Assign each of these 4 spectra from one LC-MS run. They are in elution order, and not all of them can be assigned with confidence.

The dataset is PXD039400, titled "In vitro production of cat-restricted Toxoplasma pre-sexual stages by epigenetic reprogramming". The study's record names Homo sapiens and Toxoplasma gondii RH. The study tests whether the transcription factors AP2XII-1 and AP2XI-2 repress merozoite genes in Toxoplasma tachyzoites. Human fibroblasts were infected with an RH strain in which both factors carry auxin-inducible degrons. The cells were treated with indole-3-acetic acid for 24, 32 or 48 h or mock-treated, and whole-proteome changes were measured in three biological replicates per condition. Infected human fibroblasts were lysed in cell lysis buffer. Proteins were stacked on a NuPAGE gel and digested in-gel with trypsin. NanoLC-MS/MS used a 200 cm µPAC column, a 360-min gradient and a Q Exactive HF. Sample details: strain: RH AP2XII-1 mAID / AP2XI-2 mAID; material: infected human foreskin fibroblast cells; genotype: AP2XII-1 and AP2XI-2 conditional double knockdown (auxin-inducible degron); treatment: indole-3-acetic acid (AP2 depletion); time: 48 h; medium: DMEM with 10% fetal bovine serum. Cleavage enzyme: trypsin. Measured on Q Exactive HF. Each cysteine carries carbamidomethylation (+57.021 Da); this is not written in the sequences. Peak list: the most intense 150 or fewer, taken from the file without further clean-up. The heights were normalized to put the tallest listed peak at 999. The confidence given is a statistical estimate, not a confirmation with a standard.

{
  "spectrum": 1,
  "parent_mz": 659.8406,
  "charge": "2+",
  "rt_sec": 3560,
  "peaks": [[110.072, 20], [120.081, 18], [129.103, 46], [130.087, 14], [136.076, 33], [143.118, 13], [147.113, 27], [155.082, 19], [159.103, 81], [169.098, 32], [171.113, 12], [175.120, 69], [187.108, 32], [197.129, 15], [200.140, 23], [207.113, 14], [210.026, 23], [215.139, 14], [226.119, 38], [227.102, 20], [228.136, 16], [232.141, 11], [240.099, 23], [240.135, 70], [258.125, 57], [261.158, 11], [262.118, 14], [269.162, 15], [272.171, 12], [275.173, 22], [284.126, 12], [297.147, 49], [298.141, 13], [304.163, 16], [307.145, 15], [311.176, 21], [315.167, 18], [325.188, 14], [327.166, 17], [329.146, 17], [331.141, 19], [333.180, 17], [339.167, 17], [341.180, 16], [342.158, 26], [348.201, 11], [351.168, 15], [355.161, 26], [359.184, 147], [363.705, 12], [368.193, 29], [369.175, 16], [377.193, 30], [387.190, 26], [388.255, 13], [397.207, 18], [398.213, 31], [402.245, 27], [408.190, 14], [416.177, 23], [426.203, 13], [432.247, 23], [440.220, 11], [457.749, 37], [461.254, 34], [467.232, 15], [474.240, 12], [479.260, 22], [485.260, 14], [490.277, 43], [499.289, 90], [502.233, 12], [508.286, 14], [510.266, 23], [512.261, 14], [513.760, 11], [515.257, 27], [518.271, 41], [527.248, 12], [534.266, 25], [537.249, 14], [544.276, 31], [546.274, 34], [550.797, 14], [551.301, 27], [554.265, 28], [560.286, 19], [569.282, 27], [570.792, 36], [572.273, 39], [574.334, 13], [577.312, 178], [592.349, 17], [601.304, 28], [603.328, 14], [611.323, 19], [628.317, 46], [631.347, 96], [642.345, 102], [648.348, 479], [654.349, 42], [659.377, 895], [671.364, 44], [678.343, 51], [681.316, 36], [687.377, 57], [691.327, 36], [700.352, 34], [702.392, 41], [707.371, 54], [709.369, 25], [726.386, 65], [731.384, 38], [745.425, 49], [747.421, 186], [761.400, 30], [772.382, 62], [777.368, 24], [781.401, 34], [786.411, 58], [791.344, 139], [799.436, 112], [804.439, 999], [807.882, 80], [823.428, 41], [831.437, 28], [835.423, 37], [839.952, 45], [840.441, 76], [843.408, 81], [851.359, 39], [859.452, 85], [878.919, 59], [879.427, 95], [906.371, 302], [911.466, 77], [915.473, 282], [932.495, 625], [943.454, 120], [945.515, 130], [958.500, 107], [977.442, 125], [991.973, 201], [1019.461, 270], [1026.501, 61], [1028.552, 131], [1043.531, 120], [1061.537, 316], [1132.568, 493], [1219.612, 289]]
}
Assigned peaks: y1 +R at 175.120 | y2 +W[Oxidation] at 377.193 | y3 +L at 490.277 | y4 +S at 577.312 | y5 +A at 648.348 | y6 +V at 747.421 | y7 +G at 804.439 | y8 +Q at 932.495 | y9 +E at 1061.537 | y10 +A at 1132.568 | y11 +S at 1219.612 | b2 +VS at 187.108 | b4 +AE at 387.190 | b6 +QG at 572.273 | y2-H2O at 359.184 | y4-NH3 at 560.286 | y8-NH3 at 915.473 | y8-H2O 2+ at 457.749 | y9-H2O at 1043.531 | y11-H2O 2+ at 601.304 | b2-H2O at 169.098 | b3-H2O at 240.135 | b4-H2O at 369.175 | b6-H2O at 554.265 | a6 at 544.276 | VA-CO internal at 143.118 | VA internal at 171.113 | GVA internal at 228.136 | GVAS internal at 315.167 | AEQ internal at 329.146 | SAEQ internal at 416.177
Assignment: VSAEQGVASLW[Oxidation]R
ID confidence: moderate

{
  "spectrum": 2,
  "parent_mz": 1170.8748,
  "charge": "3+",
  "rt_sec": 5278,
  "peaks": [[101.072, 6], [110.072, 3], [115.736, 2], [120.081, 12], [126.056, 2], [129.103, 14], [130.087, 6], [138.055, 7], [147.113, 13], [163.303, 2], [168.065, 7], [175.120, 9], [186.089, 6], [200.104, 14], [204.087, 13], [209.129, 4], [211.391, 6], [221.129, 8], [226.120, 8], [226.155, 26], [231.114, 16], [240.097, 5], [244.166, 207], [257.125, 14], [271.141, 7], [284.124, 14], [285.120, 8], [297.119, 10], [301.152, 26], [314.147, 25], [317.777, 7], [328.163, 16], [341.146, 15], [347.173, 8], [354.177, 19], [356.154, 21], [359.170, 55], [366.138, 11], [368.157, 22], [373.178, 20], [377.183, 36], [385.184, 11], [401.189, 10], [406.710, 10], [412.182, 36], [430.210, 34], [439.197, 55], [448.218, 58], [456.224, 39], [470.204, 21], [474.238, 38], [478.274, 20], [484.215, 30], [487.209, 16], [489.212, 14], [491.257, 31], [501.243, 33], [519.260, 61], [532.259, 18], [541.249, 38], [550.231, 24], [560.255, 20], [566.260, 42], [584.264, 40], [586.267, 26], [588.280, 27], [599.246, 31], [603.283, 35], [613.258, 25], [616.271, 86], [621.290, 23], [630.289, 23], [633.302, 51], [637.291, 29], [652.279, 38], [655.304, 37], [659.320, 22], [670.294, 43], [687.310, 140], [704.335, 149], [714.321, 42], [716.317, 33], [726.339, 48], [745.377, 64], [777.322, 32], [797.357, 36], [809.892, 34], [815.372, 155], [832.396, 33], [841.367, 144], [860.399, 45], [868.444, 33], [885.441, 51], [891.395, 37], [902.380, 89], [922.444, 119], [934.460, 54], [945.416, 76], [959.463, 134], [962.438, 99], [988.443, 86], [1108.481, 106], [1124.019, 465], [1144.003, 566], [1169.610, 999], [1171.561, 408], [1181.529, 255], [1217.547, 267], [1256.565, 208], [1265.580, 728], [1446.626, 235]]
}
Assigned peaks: y1 +K at 147.113 | y2 +P at 244.166 | y7 at 745.377 | y8 +D at 860.399 | y9 +V at 959.463 | y23 2+ at 1124.019 | y24 2+ +N[Deamidated] at 1181.529 | y26 2+ +PA at 1265.580 | b3 +FTQ at 377.183 | b4 +A at 448.218 | b5 +A at 519.260 | b6 +N at 633.302 | b7 +A at 704.335 | b8 +Q at 832.396 | y1-H2O at 129.103 | y1-NH3 at 130.087 | y2-H2O at 226.155 | y12-H2O at 1256.565 | b2-H2O at 231.114 | b3-H2O at 359.170 | b4-H2O at 430.210 | b5-H2O at 501.243 | b6-NH3 at 616.271 | b7-NH3 at 687.310 | b8-NH3 at 815.372 | b9-NH3 at 962.438 | a2 at 221.129 | AN internal at 186.089 | QA internal at 200.104 | AAN internal at 257.125 | QAA internal at 271.141 | PAN[Deamidated] internal at 284.124 | TQA internal at 301.152 | NAQ internal at 314.147 | AANA internal at 328.163 | PAN[Deamidated]G internal at 341.146 | AQF internal at 347.173 | QAAN internal at 385.184 | PAN[Deamidated]GA internal at 412.182 | imm(Q) at 101.072 | imm(F) at 120.081
Assignment: FTQAANAQFPAN[Deamidated]GAATAADSKEAEGEVDETGVDPK isolated at M+2
ID confidence: high
Matched intensity: 43% | Order taken from the database: F1-Q3, P10-A11, G13-E26, E29-D33

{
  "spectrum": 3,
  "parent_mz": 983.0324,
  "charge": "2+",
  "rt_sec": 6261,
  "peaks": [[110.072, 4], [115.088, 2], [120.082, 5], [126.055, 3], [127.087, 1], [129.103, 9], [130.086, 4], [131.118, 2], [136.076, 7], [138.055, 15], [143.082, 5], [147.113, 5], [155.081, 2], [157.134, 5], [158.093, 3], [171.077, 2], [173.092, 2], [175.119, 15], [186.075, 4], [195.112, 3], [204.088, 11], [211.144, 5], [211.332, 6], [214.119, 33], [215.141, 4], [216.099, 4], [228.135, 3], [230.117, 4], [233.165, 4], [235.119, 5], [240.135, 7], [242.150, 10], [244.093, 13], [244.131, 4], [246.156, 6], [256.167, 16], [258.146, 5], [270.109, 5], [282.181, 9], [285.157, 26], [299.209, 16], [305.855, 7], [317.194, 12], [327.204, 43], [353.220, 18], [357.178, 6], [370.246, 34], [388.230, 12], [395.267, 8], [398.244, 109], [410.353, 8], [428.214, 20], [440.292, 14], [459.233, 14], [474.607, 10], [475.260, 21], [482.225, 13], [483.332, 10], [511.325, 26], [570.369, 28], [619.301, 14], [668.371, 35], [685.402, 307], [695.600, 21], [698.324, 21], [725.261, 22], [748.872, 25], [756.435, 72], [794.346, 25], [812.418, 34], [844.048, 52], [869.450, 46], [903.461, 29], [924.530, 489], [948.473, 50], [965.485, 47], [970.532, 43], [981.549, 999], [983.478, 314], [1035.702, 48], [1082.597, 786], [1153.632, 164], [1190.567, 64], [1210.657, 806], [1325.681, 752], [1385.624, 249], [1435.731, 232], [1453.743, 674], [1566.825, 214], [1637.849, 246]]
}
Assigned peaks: y1 +R at 175.119 | y2 +A at 246.156 | y3 +A at 317.194 | y4 +A at 388.230 | y5 +S at 475.260 | y7 +PL at 685.402 | y8 +A at 756.435 | y10 +PA at 924.530 | y12 +TG at 1082.597 | y13 +A at 1153.632 | y14 +G at 1210.657 | y15 +D at 1325.681 | y16 +Q at 1453.743 | y17 +L at 1566.825 | y18 +A at 1637.849 | b2 +AA at 143.082 | b3 +A at 214.119 | b4 +I at 327.204 | b5 +A at 398.244 | b6 +L at 511.325 | y1-NH3 at 158.093 | y7-NH3 at 668.371 | y16-H2O at 1435.731 | a2 at 115.088 | a4 at 299.209 | a5 at 370.246 | a6 at 483.332 | GP-CO internal at 127.087 | GP internal at 155.081 | AT internal at 173.092 | PL internal at 211.144 | QD-CO internal at 216.099 | PAA internal at 240.135 | LQ internal at 242.150 | QD internal at 244.093 | AAI internal at 256.167 | APL internal at 282.181 | AAPL internal at 353.220 | LQD internal at 357.178 | ALQD internal at 428.214
Assignment: AAAIALQDGATGPAAPLSAAAR isolated at M+1
ID confidence: very high
Matched intensity: 69% | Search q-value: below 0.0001 | Order taken from the database: T11-G12, P13-A14, P16-L17

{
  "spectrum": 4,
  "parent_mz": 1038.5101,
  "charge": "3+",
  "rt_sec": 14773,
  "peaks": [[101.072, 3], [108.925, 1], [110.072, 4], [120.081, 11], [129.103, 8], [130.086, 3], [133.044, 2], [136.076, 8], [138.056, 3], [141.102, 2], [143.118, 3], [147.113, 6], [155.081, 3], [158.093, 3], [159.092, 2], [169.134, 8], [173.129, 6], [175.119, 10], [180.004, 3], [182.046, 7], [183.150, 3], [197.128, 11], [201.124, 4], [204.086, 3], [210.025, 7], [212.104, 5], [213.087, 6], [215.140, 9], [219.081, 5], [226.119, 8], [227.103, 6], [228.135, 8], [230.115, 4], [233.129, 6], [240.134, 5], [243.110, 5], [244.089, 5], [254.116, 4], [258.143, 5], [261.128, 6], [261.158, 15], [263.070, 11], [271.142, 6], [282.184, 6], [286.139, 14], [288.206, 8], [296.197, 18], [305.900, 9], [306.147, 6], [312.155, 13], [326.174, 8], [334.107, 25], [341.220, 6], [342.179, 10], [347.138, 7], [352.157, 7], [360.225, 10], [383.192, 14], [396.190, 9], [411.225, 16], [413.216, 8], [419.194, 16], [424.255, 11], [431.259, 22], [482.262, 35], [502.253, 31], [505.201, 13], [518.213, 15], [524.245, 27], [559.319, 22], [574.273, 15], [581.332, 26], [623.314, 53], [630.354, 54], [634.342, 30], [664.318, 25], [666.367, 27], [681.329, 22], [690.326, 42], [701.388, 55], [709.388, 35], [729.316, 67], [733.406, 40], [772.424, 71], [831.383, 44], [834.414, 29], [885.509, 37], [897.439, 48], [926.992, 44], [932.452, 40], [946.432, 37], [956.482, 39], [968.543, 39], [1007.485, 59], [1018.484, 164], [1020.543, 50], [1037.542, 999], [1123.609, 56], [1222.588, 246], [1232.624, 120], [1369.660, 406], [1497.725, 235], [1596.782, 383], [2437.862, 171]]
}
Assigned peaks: y1 +K at 147.113 | y2 +N at 261.158 | y3 +V at 360.225 | y4 +A at 431.259 | y5 +Q at 559.319 | y6 +A at 630.354 | y7 +A at 701.388 | y8 +A at 772.424 | y9 +L at 885.509 | y15 at 1596.782 | b8 at 897.439 | b12 at 1369.660 | y1-H2O at 129.103 | y1-NH3 at 130.086 | y10-CH4SO at 968.543 | b4-H2O at 396.190 | b5-H2O at 524.245 | b6-H2O at 623.314 | b9-H2O at 1007.485 | AAQ internal at 271.142 | SMQ internal at 347.138 | GLNQ internal at 413.216 | imm(Q) at 101.072 | imm(F) at 120.081
Assignment: EGLNQVQQQTDQFFSMQAM[Oxidation]LAAAQAVNK isolated at M+1
ID confidence: low
Competing matches: EGLNQVQQQTDQFFSM[Oxidation]QAMLAAAQAVNK isolated at M+1, very low